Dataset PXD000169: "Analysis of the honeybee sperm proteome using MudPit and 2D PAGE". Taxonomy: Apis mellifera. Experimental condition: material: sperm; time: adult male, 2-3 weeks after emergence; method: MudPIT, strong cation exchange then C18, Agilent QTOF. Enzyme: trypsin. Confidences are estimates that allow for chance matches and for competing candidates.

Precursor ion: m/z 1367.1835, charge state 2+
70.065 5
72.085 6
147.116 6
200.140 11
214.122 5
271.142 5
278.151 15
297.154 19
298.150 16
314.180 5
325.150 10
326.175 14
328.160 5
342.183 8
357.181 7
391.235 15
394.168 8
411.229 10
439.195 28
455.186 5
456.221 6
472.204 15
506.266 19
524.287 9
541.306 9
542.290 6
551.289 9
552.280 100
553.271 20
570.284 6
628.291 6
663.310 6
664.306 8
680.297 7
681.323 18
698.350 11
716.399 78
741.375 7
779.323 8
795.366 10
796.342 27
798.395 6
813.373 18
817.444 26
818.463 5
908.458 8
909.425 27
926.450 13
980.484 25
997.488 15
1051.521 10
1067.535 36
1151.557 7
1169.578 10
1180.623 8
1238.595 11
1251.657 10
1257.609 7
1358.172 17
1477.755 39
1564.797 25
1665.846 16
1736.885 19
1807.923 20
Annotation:
m/z 147.12: y1 +K
m/z 278.15: y2 +M
m/z 391.24: y3 +I
m/z 506.27: y4 +D
m/z 716.40: y6 +PI
m/z 817.44: y7 +T
m/z 980.48: y8 +Y
m/z 1067.54: y9 +S
m/z 1180.62: y10 +I
m/z 1251.66: y11 +A
m/z 1477.76: y13 +PE
m/z 1564.80: y14 +S
m/z 1665.85: y15 +T
m/z 1736.89: y16 +A
m/z 1807.92: y17 +A
m/z 342.18: b4
m/z 456.22: b5 +N
m/z 698.35: b7 +IE
m/z 813.37: b8 +D
m/z 926.45: b9 +I
m/z 997.49: b10 +A
m/z 1169.58: b12 +AT
m/z 325.15: b4-NH3
m/z 439.20: b5-NH3
m/z 551.29: b6-H2O
m/z 552.28: b6-NH3
m/z 681.32: b7-NH3
m/z 795.37: b8-H2O
m/z 796.34: b8-NH3
m/z 908.46: b9-H2O
m/z 909.43: b9-NH3
m/z 1051.52: b11-NH3
m/z 1151.56: b12-H2O
m/z 1238.60: b13-H2O
m/z 314.18: a4
m/z 1358.17: precursor-H2O++
m/z 214.12: internal VN
m/z 271.14: internal GVN
m/z 326.18: internal PID
m/z 328.16: internal GGVN
m/z 357.18: internal NIE
m/z 411.23: internal PEAI
m/z 472.20: internal NIED
m/z 70.07: immonium P
What it could be:
* QGGVNIEDIAATSPEAISYTPIDIMK, probability 99%
Formula: C119H193N29O42S; Intensity explained: 82%; Source protein: Succinate--CoA ligase [ADP-forming] subunit beta, mitochondrial (LOC551958, A0A7M7R874); Protein positions: 169-194; Taxon: Apis mellifera; Measured neutral mass: 2732.352 Da